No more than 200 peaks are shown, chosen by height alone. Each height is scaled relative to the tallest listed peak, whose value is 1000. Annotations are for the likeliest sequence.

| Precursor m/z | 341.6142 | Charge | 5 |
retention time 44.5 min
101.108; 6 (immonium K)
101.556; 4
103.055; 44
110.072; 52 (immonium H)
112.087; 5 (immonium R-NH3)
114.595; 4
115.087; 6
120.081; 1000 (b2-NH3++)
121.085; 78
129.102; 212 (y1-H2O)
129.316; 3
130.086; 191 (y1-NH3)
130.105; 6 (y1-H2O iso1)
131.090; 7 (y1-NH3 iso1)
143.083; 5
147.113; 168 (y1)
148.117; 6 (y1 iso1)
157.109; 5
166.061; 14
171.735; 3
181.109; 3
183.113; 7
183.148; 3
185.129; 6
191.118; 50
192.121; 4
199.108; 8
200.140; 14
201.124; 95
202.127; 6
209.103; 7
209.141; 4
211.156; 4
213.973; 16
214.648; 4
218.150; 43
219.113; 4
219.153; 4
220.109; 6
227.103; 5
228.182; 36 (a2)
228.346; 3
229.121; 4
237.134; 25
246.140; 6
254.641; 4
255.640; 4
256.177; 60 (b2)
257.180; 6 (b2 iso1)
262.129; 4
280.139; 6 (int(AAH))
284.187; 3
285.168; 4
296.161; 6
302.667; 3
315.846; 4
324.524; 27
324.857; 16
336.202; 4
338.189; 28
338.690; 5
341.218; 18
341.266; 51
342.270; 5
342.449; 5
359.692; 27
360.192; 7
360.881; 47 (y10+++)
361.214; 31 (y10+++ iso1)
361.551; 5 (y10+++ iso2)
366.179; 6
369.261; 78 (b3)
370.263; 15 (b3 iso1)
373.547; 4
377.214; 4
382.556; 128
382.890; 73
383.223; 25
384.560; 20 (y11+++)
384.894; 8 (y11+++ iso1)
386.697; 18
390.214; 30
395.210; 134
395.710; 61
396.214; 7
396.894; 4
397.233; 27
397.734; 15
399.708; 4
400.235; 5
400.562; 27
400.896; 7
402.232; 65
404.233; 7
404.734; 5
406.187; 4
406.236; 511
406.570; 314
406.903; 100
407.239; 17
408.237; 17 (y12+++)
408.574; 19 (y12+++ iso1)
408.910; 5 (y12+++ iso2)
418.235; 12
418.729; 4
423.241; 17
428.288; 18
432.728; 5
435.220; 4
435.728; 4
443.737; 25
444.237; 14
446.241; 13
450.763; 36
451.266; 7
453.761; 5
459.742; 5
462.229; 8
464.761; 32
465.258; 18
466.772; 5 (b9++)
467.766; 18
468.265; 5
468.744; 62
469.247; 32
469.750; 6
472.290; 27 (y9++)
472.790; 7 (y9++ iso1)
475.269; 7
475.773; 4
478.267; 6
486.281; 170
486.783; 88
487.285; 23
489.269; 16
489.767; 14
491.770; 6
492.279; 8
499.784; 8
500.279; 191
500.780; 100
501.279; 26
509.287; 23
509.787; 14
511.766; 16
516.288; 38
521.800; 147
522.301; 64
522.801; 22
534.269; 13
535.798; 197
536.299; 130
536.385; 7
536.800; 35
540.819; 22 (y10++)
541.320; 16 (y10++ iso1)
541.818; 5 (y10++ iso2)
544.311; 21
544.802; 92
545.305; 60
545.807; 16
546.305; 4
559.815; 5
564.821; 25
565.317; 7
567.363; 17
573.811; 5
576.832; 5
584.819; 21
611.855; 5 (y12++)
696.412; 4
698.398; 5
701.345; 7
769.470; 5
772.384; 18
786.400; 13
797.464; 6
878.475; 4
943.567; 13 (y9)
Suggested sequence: RVLIAAHGNSLRGIVK, probability 0.90
PTMs: none; Chemical formula: C75H134N26O19; Mass error: +1.6 ppm; Share of listed intensity explained: 32%; Precursor neutral mass: 1703.035 Da; Order not shown by the fragments: R1-V2, G8-N9, S10-V15

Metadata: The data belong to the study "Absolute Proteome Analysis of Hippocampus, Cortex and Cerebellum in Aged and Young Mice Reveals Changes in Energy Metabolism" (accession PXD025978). The origin of the sample is Mus musculus. Recorded for this sample: strain: C57BL/10J; extract: SDS lysate, MED FASP LysC and trypsin digest. The proteins underwent trypsin digestion. Mass spectrometer Q Exactive HF, fragmentation HCD.